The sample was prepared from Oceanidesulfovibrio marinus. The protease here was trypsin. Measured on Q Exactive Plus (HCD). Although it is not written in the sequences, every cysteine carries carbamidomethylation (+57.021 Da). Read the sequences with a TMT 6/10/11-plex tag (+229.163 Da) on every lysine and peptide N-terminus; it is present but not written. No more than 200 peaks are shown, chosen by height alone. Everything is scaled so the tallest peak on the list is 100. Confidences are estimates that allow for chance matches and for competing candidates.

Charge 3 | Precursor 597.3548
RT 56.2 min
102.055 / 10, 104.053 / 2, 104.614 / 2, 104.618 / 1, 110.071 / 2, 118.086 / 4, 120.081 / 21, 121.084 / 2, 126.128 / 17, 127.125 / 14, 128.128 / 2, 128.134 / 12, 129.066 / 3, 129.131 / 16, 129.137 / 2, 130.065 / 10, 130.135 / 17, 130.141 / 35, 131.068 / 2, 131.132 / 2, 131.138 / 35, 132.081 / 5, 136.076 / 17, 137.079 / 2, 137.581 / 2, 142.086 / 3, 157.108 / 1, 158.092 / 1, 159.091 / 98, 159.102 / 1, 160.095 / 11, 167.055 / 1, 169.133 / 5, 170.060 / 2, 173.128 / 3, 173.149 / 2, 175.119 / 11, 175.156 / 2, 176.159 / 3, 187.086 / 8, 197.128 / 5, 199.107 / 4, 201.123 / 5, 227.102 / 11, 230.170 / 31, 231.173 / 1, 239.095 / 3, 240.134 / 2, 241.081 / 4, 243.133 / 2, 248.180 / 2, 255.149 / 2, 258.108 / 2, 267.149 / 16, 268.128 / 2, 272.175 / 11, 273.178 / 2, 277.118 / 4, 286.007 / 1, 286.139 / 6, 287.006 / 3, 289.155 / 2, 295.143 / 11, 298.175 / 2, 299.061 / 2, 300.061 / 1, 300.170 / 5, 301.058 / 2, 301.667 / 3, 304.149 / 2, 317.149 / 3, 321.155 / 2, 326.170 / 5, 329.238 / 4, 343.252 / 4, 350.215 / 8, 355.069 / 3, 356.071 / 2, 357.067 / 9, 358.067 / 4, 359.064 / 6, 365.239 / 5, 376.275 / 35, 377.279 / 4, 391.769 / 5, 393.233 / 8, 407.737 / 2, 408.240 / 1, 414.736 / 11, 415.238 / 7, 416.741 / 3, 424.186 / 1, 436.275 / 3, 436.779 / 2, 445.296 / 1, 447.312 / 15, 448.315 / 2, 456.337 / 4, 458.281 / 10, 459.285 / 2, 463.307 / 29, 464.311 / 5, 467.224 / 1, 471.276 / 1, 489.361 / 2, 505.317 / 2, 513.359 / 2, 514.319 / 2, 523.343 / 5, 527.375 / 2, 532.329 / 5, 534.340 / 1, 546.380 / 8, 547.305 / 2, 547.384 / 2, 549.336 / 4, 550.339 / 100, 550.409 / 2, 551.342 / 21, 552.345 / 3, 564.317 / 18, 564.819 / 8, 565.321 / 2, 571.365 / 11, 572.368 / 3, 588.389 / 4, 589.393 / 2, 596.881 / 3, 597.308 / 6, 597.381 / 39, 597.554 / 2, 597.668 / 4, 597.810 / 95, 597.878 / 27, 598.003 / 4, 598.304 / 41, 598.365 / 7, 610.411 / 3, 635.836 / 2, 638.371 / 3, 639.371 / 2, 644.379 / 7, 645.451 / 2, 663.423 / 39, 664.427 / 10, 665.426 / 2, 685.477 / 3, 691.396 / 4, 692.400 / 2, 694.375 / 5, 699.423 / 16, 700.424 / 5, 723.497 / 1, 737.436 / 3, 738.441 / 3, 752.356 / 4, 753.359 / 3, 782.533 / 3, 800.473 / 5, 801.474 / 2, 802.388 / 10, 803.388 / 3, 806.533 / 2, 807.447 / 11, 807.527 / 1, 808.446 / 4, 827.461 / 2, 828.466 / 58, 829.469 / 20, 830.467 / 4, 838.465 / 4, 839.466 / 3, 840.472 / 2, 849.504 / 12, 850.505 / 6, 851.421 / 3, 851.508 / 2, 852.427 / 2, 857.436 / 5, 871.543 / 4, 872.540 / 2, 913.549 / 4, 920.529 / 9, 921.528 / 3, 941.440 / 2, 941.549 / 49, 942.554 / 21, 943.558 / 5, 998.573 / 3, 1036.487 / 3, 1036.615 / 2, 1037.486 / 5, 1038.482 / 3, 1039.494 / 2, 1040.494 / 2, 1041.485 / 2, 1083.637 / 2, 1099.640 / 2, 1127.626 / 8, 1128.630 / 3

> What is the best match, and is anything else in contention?
IDLQELWISSK (very strong, 99%)

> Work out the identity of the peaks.
ion	m/z
y1	376.275
y2	463.307
y3	550.339
y4	663.423
y5	849.504
b1	343.252
b2	458.281
b3	571.365
b4	699.423
b5	828.466
b6	941.549
b7	1127.626
y2-H2O	445.296
y3-H2O	532.329
y5-NH3(2+)	416.741
a5	800.473
a6	913.549
a7	1099.640
int. IS-CO	173.128
int. IS	201.123
int. EL	243.133
int. QE	258.108
int. LW-CO	272.175
int. LW	300.170
immonium E	102.055
immonium W	159.091
tag ion	230.170
reporter	126.128
reporter	127.125
reporter	128.128
reporter	128.134
reporter	129.131
reporter	129.137
reporter	130.135
reporter	130.141
reporter	131.132
reporter	131.138
immonium W 13C	160.095
tag ion 13C	231.173
int. LW-CO 13C	273.178
y1 13C	377.279
b2 13C	459.285
y2 13C	464.311
y3 13C	551.342
y3 13C2	552.345
b3 13C	572.368
y4 13C	664.427
y4 13C2	665.426
b4 13C	700.424
a5 13C	801.474
b5 13C	829.469
b5 13C2	830.467
y5 13C	850.505
y5 13C2	851.508
b6 13C	942.554
b6 13C2	943.558
b7 13C	1128.630

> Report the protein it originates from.
4Fe-4S dicluster domain-containing protein (E8L03_18765, A0ABX6NJR6), residues 417 to 427; number of other genes with the same peptide: 1.

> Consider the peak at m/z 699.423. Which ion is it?
m/z 699.423 is labelled b4, which refers to the first 4 residues (IDLQ), charge 1+.